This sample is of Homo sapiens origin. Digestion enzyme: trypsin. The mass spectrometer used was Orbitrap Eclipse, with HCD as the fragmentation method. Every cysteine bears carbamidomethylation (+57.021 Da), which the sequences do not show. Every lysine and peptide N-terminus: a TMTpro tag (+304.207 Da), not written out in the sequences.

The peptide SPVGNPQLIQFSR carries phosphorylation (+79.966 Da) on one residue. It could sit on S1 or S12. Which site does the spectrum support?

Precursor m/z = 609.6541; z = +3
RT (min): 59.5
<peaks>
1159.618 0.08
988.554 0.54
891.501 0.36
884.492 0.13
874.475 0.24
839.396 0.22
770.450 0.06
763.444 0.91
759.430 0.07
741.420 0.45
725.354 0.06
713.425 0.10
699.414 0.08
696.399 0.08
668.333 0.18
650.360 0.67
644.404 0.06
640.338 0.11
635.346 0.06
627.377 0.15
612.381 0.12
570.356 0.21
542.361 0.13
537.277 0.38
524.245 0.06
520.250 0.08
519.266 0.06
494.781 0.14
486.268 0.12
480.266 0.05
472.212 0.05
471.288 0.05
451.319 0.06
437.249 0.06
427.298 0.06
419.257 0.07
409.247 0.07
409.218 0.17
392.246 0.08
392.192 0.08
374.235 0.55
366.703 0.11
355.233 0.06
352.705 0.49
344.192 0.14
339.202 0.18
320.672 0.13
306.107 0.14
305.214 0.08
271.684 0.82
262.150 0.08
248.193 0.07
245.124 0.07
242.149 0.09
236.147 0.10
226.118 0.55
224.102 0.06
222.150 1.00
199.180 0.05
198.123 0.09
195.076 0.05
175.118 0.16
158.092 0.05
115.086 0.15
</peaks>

Answer: S1 (S[Phospho]PVGNPQLIQFSR). ion(s): y5 at 650.360, y6 at 763.444 and y8 at 988.554 | fits: S1 | does not fit: S12.

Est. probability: 0.99
Fragment assignments: 158.092 -> y1-17, 175.118 -> y1, 198.123 -> internal PQ-28, 226.118 -> internal PQ, 242.149 -> internal QL, 245.124 -> y2-17, 262.150 -> y2, 305.214 -> whole tag, 339.202 -> internal PQL, 355.233 -> internal QLI, 392.192 -> y3-17, 409.218 -> y3, 437.249 -> y7-18(2+), 471.288 -> b2-98, 472.212 -> b1, 486.268 -> y8-17(2+), 494.781 -> y8(2+), 519.266 -> y4-18, 520.250 -> y4-17, 537.277 -> y4, 570.356 -> b3-98, 627.377 -> b4-98, 640.338 -> a3, 650.360 -> y5, 668.333 -> b3, 725.354 -> b4, 741.420 -> b5-98, 763.444 -> y6, 839.396 -> b5, 874.475 -> y7-17, 891.501 -> y7, 988.554 -> y8, 1159.618 -> y10